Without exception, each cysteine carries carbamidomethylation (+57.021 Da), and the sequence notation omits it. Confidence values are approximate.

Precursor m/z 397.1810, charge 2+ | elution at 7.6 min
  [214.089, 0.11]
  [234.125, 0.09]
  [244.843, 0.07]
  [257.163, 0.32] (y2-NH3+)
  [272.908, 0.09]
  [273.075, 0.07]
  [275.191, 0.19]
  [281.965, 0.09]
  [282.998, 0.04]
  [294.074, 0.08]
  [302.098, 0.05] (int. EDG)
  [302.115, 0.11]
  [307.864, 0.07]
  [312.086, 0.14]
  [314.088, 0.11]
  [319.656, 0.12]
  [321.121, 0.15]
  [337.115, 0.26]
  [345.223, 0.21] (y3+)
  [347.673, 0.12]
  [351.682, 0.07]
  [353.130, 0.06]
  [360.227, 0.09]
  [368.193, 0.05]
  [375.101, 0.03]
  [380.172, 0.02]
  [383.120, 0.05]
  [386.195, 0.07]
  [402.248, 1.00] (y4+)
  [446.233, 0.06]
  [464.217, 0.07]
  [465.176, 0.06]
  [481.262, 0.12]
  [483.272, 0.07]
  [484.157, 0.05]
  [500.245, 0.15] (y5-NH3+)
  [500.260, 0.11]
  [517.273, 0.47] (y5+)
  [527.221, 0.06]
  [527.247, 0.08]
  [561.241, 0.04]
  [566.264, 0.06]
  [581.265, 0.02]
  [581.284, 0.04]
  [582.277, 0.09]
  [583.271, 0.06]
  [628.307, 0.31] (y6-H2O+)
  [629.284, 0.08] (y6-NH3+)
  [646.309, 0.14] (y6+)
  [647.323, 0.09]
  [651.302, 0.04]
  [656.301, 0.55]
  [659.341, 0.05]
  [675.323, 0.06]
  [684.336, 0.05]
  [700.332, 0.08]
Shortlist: {"M(ox)EDGAVR": "very high"}
PTMs: oxidation on M1; Chemical formula: C30H52N10O13S; Backbone bonds with an ion: 4 of 6

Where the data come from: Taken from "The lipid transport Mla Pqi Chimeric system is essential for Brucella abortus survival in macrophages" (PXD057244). Taxon: Brucella abortus. Experimental condition: material: cell lysate; extract: Strep-tag affinity pull-down of MpcA (MagStrep XT beads). Peptides were produced with trypsin as the protease. Instrument = timsTOF Pro.